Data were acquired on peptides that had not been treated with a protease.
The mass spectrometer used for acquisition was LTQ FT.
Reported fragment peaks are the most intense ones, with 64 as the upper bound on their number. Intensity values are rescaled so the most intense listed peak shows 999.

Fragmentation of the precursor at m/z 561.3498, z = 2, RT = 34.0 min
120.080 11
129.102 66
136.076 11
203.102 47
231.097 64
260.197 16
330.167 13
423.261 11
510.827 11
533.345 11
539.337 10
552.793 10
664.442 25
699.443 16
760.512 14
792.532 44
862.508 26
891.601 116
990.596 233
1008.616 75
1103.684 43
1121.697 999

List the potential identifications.
1. TEVKKIYKL	0.99

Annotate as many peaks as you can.
- 136.076: immonium Y
- 203.102: a(2)
- 231.097: b(2)
- 260.197: y(2)
- 330.167: b(3)
- 423.261: y(3)
- 510.827: y(8)²⁺
- 533.345: internal KKIY
- 664.442: y(5)
- 699.443: b(6)
- 792.532: y(6)
- 862.508: b(7)
- 891.601: y(7)
- 990.596: b(8)
- 1121.697: prec

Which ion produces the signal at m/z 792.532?
That's y(6) at m/z 792.532, in other words the last 6 residues (KKIYKL), charge 1+.

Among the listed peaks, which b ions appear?
b2, b3, b6, b7 and b8.